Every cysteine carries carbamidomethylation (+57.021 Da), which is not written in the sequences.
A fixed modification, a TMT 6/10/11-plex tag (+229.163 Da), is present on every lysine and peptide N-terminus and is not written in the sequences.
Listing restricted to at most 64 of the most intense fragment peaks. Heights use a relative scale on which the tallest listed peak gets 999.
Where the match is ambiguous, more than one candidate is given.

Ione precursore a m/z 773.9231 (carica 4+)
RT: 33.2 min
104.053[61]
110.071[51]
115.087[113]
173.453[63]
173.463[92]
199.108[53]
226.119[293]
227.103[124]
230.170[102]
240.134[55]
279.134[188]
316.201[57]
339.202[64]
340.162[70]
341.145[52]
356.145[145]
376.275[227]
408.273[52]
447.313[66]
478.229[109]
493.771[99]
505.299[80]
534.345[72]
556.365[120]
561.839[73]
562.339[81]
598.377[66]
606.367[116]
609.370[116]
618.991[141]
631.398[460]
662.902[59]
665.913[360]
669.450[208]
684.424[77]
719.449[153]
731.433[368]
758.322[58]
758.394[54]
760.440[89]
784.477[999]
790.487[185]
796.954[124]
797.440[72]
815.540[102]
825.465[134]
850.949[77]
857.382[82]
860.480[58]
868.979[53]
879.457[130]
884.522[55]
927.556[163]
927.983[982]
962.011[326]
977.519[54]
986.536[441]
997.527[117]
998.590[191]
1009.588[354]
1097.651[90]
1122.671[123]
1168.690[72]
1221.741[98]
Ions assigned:
immonium M	104.05
tag ion	230.17
y4++	316.20
int PEE	356.15
y1	376.28
b3++	408.27
y2	447.31
y7++	493.77
y3	534.35
b7++	609.37
y4	631.40
b8++	665.91
b9++	731.43
y5	760.44
b10++	796.95
b3	815.54
b11++	825.47
b12++	868.98
b14++	962.01
y7	986.54
b15++	997.53
Peptide call: IKN(+0.98)GMTLLMMGSADALPEEPSAK
Confidence: 98%
Modifications: deamidation on N3 | Chemical formula: C126[13C]12H233N28[15N]3O41S3 | Monoisotopic mass: 3091.6576 Da | Precursor mass error: +1.8 ppm | Cleavages seen: 15 of 22 | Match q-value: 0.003 | Protein: Ubiquitin carboxyl-terminal hydrolase 14 (USP14, P54578) | Residues: 63-85 | Organism: Homo sapiens | Precursor neutral mass: 3091.663 Da | Order not shown by the fragments: I1-N3, G4-L7, A13-D14, P17-E18

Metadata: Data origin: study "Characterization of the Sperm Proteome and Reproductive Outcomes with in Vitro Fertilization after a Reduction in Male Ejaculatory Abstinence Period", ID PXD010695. Taxonomy: Homo sapiens. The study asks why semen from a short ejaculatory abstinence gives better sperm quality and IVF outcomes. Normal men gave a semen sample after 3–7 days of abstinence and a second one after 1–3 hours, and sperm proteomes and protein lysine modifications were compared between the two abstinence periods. Conditions of this sample: material: sperm from semen; clinical group: normal. The proteins underwent trypsin digestion. Spectra were acquired by HCD fragmentation; the instrument was Orbitrap Fusion.